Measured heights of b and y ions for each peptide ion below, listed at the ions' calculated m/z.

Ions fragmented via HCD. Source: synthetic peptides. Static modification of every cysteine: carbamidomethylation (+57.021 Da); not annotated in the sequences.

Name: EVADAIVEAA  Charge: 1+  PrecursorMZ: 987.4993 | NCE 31
229.118|0.20 b2
290.135|0.04 y3
300.155|0.37 b3
389.203|0.04 y4
415.182|0.32 b4
486.219|1.00 b5
599.304|0.79 b6
698.372|0.13 b7
827.415|0.06 b8

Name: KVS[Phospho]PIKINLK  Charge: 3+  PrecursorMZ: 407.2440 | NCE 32
147.113|0.74 y1
228.171|0.21 b2
244.166|0.07 y4^2+
260.197|0.37 y2
308.213|0.16 y5^2+
374.240|0.63 y3
395.169|0.05 b3
413.281|0.37 y7^2+
487.324|1.00 y4
492.222|0.07 b4
605.306|0.09 b5
615.419|0.98 y5
728.503|0.19 y6
733.401|0.05 b6
825.556|0.12 y7

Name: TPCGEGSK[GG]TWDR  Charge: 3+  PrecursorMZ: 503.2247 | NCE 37
175.119|0.49 y1
199.108|0.12 b2
290.146|0.21 y2
359.138|0.03 b3
416.160|0.06 b4
453.725|0.04 y6^2+
476.225|0.62 y3
545.202|0.07 b5
577.273|1.00 y4
602.224|0.03 b6
689.256|0.04 b7
703.810|0.03 y11^2+
819.411|0.07 y5
906.443|0.08 y6
963.464|0.09 y7
1092.507|0.09 y8
1149.528|0.07 y9
1309.559|0.03 y10

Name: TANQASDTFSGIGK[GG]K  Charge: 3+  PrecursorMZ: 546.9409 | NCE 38
147.113|0.12 y1
173.092|0.28 b2
280.182|0.04 y4^2+
287.135|0.08 b3
389.251|0.42 y2
415.194|0.15 b4
446.272|1.00 y3
486.231|0.13 b5
559.356|0.40 y4
616.378|0.80 y5
688.290|0.09 b7
703.410|0.98 y6
789.337|0.09 b8
850.478|0.18 y7
951.526|0.13 y8
1066.553|0.07 y9
1153.585|0.11 y10
1224.622|0.08 y11

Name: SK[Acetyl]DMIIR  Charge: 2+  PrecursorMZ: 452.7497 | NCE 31
175.119|0.15 y1
258.145|0.15 b2
288.203|0.09 y2
373.172|0.12 b3
401.287|0.09 y3
409.234|0.06 y6^2+
532.328|0.32 y4
647.354|1.00 y5
817.460|0.05 y6

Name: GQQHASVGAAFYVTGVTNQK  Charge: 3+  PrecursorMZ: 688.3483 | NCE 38
147.113|0.34 y1
186.087|0.07 b2
275.171|0.20 y2
389.214|0.32 y3
451.205|0.23 b4
454.223|0.16 b10^2+
490.262|0.70 y4
522.242|0.32 b5
589.330|0.18 y5
609.274|0.23 b6
646.352|0.59 y6
708.342|0.30 b7
709.347|0.09 b14^2+
747.400|0.89 y7
765.364|0.25 b8
836.401|0.61 b9
846.468|0.39 y8
907.438|1.00 b10
1009.531|0.18 y9
1054.506|0.39 b11

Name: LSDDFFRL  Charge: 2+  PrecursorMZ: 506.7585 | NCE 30
132.102|0.01 y1
201.123|0.27 b2
288.203|0.05 y2
316.150|0.02 b3
431.177|0.03 b4
435.271|0.12 y3
441.211|0.01 b7^2+
450.217|0.01 y7^2+
582.340|0.25 y4
697.367|0.27 y5
812.394|0.77 y6
881.415|0.08 b7
899.426|1.00 y7

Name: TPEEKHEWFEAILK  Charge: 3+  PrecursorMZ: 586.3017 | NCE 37
147.113|1.00 y1
199.108|0.48 b2
260.197|0.84 y2
328.150|0.08 b3
360.718|0.02 y6^2+
361.677|0.10 b6^2+
373.281|0.16 y3
426.198|0.03 b7^2+
444.318|0.25 y4
457.193|0.05 b4
519.238|0.06 b8^2+
573.361|0.19 y5
586.809|0.17 y9^2+
592.772|0.10 b9^2+
650.856|0.05 y10^2+
657.293|0.09 b10^2+
692.812|0.12 b11^2+
715.377|0.06 y11^2+
720.429|0.28 y6
749.354|0.01 b12^2+
779.899|0.10 y12^2+
828.425|0.06 y13^2+
851.389|0.03 b7
906.508|0.16 y7
1035.551|0.11 y8
1172.610|0.08 y9
1384.617|0.02 b11

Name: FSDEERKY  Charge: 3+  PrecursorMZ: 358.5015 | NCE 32
182.081|0.29 y1
233.642|0.04 y3^2+
235.108|0.03 b2
298.164|0.06 y4^2+
310.176|0.13 y2
362.685|0.24 y5^2+
420.198|0.45 y6^2+
463.714|0.40 y7^2+
466.277|0.37 y3
595.320|0.92 y4
724.362|1.00 y5
839.389|0.42 y6

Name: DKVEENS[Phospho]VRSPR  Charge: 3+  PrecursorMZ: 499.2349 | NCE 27
175.119|0.03 y1
180.106|0.01 y3^2+
244.129|0.24 b2
272.172|1.00 y2
343.198|0.15 b3
448.211|0.04 y7^2+
472.240|0.03 b4
512.732|0.08 y8^2+
569.250|0.03 b9^2+
577.253|0.39 y9^2+
612.766|0.17 b10^2+
626.788|0.90 y10^2+
882.324|0.03 b7
981.392|0.03 b8